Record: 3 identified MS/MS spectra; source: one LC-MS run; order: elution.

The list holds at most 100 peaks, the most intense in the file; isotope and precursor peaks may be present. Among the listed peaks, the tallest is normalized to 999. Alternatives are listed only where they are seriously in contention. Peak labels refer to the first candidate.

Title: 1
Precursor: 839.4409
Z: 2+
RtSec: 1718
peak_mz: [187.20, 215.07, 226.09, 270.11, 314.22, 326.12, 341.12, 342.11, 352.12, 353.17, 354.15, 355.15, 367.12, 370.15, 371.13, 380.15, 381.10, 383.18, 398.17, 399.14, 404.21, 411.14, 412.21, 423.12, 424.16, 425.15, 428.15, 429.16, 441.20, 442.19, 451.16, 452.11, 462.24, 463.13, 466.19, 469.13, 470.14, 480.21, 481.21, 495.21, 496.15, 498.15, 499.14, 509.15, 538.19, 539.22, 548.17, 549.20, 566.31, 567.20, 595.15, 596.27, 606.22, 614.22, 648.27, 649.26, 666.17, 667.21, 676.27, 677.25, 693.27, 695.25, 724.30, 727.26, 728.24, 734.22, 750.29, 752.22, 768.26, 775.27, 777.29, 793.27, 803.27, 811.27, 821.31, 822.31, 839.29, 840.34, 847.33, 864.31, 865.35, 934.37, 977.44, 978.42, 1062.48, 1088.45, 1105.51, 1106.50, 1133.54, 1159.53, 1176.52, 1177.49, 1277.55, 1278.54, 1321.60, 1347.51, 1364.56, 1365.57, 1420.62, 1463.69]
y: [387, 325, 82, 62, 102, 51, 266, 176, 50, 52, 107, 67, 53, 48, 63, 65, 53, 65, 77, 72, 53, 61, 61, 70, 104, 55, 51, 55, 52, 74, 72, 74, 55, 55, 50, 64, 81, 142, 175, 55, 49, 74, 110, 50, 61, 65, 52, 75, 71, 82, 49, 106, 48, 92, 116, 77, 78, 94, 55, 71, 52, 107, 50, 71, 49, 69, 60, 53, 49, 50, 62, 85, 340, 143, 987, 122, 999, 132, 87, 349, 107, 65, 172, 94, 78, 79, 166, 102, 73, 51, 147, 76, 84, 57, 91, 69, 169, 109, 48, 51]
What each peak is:
ion	m/z
y3 +QTR	404.21
y5 +SR(cit)	648.27
y6 +E	777.29
y7 +S	864.31
y8 +I	977.44
y9 +Q	1105.51
y10 +A	1176.52
y11 +T	1277.55
y12 +S	1364.56
y13 +V	1463.69
b2 +TI	215.07
b3 +V	314.22
y7-17	847.33
y8-18(2+)	480.21
y9-17	1088.45
y10-17	1159.53
y12-17	1347.51
b4-18	383.18
a2	187.20
y7+i	865.35
y8+i	978.42
y9+i	1106.50
y10+i	1177.49
y11+i	1278.54
y12+i	1365.57
Interpretation: TIVSTAQISESR(cit)QTR
Posterior probability: 0.99
Close rivals: none

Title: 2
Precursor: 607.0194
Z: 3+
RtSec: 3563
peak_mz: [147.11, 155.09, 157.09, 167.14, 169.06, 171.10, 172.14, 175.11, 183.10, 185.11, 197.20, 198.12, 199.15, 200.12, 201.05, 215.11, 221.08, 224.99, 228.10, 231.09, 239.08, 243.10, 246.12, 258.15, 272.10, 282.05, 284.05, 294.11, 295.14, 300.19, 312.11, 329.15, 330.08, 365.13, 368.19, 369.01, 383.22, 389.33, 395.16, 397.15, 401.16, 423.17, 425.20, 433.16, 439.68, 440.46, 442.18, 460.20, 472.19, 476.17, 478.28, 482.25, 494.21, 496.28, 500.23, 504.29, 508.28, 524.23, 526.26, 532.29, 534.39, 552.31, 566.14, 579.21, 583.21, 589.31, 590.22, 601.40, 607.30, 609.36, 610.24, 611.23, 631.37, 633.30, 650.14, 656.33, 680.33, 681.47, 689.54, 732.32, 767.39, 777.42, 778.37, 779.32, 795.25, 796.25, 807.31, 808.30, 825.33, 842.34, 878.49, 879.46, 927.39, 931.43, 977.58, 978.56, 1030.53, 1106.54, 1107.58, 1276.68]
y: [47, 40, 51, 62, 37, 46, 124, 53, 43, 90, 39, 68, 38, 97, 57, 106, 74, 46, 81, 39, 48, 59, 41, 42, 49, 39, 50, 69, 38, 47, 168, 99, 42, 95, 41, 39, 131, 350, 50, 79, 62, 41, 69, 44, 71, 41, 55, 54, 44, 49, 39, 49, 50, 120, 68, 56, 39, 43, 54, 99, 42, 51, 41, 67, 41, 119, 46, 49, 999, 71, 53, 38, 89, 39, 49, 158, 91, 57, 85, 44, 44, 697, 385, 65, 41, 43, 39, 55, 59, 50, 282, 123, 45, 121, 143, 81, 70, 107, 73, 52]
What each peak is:
ion	m/z
y1 +K	147.11
y2 +V	246.12
y3 +H	383.22
y4 +L	496.28
y5 +L	609.36
y6 +A	680.33
y7 +P	777.42
y7(2+)	389.33
y8 +T	878.49
y8(2+)	439.68
y9 +V	977.58
y10 +E	1106.54
y12 +GL	1276.68
y13(2+) +T	689.54
b2 +GR(cit)	215.11
b3 +N	329.15
b4 +L	442.18
b5(2+) +T	272.10
b8 +GLE	842.34
y2-18	228.10
y3-18	365.13
y4-18	478.28
b2-17	198.12
b3-17	312.11
b4-17	425.20
b5-17	526.26
b6-17	583.21
b8-17	825.33
y7+i	778.37
y8+i	879.46
y9+i	978.56
y10+i	1107.58
Interpretation: GR(cit)NLTGLEVTPALLHVK
Posterior probability: 0.90
Close rivals: none

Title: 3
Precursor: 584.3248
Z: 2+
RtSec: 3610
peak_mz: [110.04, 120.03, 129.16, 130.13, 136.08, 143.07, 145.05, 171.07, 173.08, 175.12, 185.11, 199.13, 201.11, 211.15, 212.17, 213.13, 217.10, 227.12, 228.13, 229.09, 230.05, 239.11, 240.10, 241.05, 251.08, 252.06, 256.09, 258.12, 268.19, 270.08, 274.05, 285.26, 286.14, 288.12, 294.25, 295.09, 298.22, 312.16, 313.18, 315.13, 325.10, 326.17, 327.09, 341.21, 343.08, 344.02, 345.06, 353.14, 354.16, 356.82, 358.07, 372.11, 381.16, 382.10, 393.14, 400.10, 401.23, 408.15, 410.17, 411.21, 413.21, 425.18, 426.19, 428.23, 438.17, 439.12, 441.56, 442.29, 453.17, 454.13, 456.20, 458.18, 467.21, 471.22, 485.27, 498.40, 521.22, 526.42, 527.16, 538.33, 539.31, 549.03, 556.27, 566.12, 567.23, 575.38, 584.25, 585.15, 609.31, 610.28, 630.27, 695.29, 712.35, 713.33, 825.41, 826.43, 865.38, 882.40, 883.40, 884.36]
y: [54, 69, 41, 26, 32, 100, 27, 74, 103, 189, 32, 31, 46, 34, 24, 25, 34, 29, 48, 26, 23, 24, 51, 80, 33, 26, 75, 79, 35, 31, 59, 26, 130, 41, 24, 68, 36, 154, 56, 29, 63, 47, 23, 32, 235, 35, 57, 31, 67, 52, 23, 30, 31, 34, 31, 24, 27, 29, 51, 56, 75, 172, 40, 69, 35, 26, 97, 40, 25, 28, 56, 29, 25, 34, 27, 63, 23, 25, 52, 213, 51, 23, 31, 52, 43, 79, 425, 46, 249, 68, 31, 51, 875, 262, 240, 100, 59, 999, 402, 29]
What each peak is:
ion	m/z
y1 +R	175.12
y2 +H	312.16
y3 +I	425.18
y4 +L	538.33
y5 +A	609.31
y6 +C	712.35
y7 +L	825.41
y8 +G	882.40
b2 +DG	173.08
b3 +L	286.14
b4 +G	343.08
b5 +L	456.20
b7 +CA	630.27
y2-17	295.09
y6-17	695.29
b3-18	268.19
b4-18	325.10
b5-18	438.17
a2	145.05
a3	258.12
a4	315.13
Imm-H	110.04
y3+i	426.19
y4+i	539.31
y5+i	610.28
y6+i	713.33
y7+i	826.43
y8+i	883.40
Interpretation: DGLGLCALIHR
Posterior probability: 0.90
Close rivals: none

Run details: Sample source (organism): Homo sapiens. Experimental condition: material: skeletal muscle biopsy; clinical group: healthy (no neuromuscular disorder); extract: whole tissue protein lysate, tryptic digest. The protein sample was treated with trypsin for digestion. The instrument in this experiment was Orbitrap Fusion Lumos; ions were fragmented by HCD. Fragment masses are of low resolution, good to about 0.5 m/z.